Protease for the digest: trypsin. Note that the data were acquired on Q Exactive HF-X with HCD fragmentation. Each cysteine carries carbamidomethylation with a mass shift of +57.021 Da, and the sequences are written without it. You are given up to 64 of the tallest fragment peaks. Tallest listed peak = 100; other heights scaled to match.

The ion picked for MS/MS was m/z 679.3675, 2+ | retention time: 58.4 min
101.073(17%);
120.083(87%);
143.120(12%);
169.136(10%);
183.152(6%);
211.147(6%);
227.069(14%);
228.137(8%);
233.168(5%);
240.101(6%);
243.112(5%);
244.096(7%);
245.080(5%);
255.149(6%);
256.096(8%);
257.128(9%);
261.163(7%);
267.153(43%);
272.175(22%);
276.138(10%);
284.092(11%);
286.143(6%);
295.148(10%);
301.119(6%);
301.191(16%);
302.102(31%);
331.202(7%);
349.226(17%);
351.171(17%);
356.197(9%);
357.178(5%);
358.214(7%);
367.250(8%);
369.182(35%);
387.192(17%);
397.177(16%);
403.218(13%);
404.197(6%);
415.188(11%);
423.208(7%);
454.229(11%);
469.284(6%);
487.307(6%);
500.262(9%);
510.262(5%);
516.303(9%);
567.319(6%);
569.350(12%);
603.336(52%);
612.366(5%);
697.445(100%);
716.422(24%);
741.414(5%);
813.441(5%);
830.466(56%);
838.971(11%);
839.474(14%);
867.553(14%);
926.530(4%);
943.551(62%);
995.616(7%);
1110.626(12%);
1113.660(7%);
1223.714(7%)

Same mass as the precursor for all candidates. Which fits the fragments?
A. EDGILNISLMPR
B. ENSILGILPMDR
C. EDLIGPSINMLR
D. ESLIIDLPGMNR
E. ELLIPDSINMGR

EDGILNISLMPR (A). Ion types: b and y; matched: 11 for A, 1 for B, 3 for C, 0 for D and 0 for E.

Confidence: very strong
Assigned peaks:
| m/z | ion |
|---|---|
| 227.069 | b2-H2O |
| 245.080 | b2 |
| 255.149 | y2-NH3 |
| 272.175 | y2 |
| 284.092 | b3-H2O |
| 286.143 | int(DGI) |
| 302.102 | b3 |
| 387.192 | a4 |
| 397.177 | b4-H2O |
| 403.218 | y3 |
| 415.188 | b4 |
| 510.262 | b5-H2O |
| 516.303 | y4 |
| 603.336 | y5 |
| 716.422 | y6 |
| 813.441 | y7-NH3 |
| 830.466 | y7 |
| 926.530 | y8-NH3 |
| 943.551 | y8 |
| 1113.660 | y10 |